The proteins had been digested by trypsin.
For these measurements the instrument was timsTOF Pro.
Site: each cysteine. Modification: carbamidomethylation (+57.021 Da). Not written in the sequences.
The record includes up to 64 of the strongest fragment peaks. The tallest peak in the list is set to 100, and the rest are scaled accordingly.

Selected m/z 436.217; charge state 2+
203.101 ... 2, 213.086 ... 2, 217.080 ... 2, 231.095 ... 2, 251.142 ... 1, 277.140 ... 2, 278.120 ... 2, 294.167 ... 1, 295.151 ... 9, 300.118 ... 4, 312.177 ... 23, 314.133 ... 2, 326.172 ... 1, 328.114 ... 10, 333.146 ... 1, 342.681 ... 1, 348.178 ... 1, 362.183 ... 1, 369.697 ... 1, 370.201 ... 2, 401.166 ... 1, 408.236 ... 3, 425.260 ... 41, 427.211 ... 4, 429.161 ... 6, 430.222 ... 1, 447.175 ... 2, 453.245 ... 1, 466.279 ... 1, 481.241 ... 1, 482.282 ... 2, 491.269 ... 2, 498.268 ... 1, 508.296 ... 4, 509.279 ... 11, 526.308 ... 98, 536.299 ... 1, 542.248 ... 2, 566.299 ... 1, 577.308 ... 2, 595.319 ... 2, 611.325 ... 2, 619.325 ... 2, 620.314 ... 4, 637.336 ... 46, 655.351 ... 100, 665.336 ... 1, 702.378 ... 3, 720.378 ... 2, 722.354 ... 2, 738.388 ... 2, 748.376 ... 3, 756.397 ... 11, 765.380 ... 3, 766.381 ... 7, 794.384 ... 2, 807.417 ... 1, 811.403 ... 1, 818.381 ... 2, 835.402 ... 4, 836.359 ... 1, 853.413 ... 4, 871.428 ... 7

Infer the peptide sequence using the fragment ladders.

The precursor at m/z 436.217 with charge 2+ has a neutral mass of 870.419 Da.

Beginning at water plus a proton (19.018), read the y ions from the C-terminus:
y2 312.177: +293.159 = perhaps H + R (order unknown)
y3 425.260: +113.083 = L/I
y4 526.308: +101.048 = T
y5 655.351: +129.043 = E
y6 756.397: +101.046 = T
Gap from the last y ion to MH+: 115.03 = D

b series, N-terminal residue first, counted from a proton (1.007):
b2 217.080: +216.073 = perhaps D + T, or E + S (order unknown)
b4 447.175: +230.095 = perhaps E + T, or M + V (order unknown)
Taking water and the last b ion from MH+ leaves 406.24 = an unread stretch

Result: DTETL<gap 293.159>, incomplete where a mass is shown. Leu and Ile weigh the same, so both are written L.

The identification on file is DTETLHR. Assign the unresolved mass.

HR accounts for the 293.159 gap (calc. 293.160).
Whole peptide: calculated 870.420 Da, measured 870.419.

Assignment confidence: 99%
Peak assignments:
203.10,int(TE-CO)
213.09,int(TE-H2O)
217.08,b2
231.10,int(TE)
294.17,y2-H2O
295.15,y2-NH3
312.18,y2
328.11,b3-H2O
369.70,y6-H2O^2
408.24,y3-NH3
425.26,y3
427.21,prec-H2O^2
429.16,b4-H2O
447.18,b4
481.24,int(ETLH)
508.30,y4-H2O
509.28,y4-NH3
526.31,y4
542.25,b5-H2O
637.34,y5-H2O
655.35,y5
738.39,y6-H2O
756.40,y6
871.43,prec